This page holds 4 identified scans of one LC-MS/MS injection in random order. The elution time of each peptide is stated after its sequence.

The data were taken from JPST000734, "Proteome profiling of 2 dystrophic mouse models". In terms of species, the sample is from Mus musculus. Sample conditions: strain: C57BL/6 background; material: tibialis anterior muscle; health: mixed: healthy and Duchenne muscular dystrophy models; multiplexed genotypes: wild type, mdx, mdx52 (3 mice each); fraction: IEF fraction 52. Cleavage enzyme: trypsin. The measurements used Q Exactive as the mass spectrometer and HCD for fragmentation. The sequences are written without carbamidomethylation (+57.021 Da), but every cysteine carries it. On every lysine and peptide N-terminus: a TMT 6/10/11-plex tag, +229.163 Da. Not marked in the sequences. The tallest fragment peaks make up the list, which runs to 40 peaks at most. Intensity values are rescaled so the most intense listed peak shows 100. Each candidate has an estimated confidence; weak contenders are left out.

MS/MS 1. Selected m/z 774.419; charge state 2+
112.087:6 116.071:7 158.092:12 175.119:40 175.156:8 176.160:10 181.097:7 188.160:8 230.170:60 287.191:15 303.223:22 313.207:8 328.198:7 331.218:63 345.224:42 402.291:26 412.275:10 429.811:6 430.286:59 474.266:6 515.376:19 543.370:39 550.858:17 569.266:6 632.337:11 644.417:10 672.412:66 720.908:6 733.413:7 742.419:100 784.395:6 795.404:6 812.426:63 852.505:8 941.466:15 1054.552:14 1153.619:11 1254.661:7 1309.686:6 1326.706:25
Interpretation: TVIEPM(+15.99)ASEGLR (prob. 99%)
Peak identities: 112.087 imm(R-NH3); 158.092 y1-NH3; 175.119 y1; 230.170 tag ion; 303.223 a1; 328.198 y3-NH3; 331.218 b1; 345.224 y3; 402.291 a2; 412.275 b2-H2O; 430.286 b2; 474.266 y4; 515.376 a3; 543.370 b3; 632.337 y6; 644.417 a4; 672.412 b4; 742.419 precursor-CH4SO++; 812.426 y8-CH4SO; 852.505 b6-CH4SO; 941.466 y9-CH4SO; 1054.552 y10-CH4SO; 1153.619 y11-CH4SO
RT: 36.0 min

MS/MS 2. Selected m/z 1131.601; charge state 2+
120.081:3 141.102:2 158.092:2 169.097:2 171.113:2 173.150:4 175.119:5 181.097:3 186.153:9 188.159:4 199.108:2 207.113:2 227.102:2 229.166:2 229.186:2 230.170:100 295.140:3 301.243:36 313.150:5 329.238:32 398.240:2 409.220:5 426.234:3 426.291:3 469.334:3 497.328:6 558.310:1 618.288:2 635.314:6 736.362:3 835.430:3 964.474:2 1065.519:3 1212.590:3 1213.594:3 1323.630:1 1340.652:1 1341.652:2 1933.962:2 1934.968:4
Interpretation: VPAPTNLQFTEVTPESFR (prob. 99%)
Peak identities: 120.081 imm(F); 141.102 internal PA-CO; 158.092 y1-NH3; 169.097 internal PA; 171.113 internal PT-CO; 175.119 y1; 181.097 internal PT-H2O; 199.108 internal PT; 227.102 internal PE; 230.170 tag ion; 295.140 internal PTN-H2O; 301.243 a1; 313.150 internal PTN; 329.238 b1; 409.220 y3; 426.234 internal PTNL; 426.291 b2; 469.334 a3; 497.328 b3; 618.288 y5-NH3; 635.314 y5; 736.362 y6; 835.430 y7; 964.474 y8; 1065.519 y9; 1212.590 y10; 1213.594 y10 M+1; 1323.630 y11-NH3; 1340.652 y11; 1341.652 y11 M+1; 1933.962 y17; 1934.968 y17 M+1
RT: 54.9 min

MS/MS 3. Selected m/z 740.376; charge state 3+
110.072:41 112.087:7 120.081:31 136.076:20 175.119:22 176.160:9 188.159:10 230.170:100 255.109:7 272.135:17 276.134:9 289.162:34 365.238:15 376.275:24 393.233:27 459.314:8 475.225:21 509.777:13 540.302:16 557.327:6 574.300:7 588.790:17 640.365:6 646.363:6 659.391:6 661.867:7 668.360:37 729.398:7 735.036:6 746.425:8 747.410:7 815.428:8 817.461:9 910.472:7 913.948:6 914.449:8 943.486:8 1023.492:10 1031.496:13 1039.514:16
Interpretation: YFQFQEEGKEGENR (prob. 99%)
Peak identities: 112.087 imm(R-NH3); 120.081 imm(F); 136.076 imm(Y); 175.119 y1; 230.170 tag ion; 272.135 y2-NH3; 276.134 internal FQ; 289.162 y2; 365.238 a1; 393.233 b1; 475.225 y4; 509.777 y7++; 540.302 b2; 574.300 y8++; 640.365 a3; 668.360 b3; 815.428 b4; 913.948 y13++; 914.449 y13++ M+1; 943.486 b5
RT: 37.4 min

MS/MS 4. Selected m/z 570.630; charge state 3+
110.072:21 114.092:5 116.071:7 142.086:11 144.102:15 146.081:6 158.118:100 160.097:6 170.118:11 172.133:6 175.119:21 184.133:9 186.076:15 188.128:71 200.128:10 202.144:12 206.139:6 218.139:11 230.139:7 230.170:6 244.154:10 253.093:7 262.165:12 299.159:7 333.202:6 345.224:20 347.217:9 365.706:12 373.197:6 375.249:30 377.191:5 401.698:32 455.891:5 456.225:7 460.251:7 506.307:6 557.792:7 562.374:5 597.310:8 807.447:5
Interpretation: DREGDTPLHDAVR (prob. 99%)
Peak identities: 110.072 imm(H); 175.119 y1; 230.170 tag ion; 299.159 y5++; 345.224 y3; 401.698 b5++; 460.251 y4; 597.310 y5; 807.447 y7
RT: 19.0 min